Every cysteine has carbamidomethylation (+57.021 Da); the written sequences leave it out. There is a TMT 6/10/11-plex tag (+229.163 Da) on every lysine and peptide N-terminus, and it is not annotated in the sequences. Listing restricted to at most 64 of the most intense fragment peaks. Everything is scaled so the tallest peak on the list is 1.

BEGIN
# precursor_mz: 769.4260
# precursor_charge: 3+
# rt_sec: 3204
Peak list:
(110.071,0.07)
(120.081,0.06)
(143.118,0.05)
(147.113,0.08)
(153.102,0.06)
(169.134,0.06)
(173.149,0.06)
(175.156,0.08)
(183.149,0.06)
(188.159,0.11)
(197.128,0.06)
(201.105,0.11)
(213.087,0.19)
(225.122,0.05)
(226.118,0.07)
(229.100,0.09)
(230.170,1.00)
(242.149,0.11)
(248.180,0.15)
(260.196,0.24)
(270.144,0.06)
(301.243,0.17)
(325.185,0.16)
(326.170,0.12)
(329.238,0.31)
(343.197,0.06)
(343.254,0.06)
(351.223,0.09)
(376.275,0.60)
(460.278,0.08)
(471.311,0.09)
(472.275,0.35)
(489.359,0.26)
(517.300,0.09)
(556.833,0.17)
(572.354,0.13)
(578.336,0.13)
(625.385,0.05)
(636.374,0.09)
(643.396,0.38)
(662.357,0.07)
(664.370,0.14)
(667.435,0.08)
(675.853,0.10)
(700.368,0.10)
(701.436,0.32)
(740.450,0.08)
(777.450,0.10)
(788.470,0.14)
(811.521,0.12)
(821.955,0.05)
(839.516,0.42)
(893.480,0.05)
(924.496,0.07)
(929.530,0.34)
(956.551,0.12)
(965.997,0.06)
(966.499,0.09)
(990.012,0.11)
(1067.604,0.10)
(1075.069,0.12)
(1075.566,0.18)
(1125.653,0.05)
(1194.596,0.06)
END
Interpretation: VMGFIGGTSDRPAPISDK
Conf.: secure, 99%
Modified residues: only the fixed ones
Chemical formula: C96[13C]8H170N24[15N]2O30S
Calculated monoisotopic mass: 2305.2506 Da
Cleavages seen: 10 of 17
Residues the ladder does not order: G6-D10, P12-A13, P14-I15, S16-D17
Interpreted peaks:
y1 376.275
y3 578.336
y5 788.470
y7 956.551
y8^2 556.833
y14^2 821.955
b1 329.238
b2 460.278
b3 517.300
b4 664.370
b5 777.450
b10 1194.596
b11^2 675.853
b17^2 965.997
a1 301.243
a4 636.374
imm(F) 120.081
whole tag 230.170
b17^2 iso1 966.499

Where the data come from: enzyme=trypsin.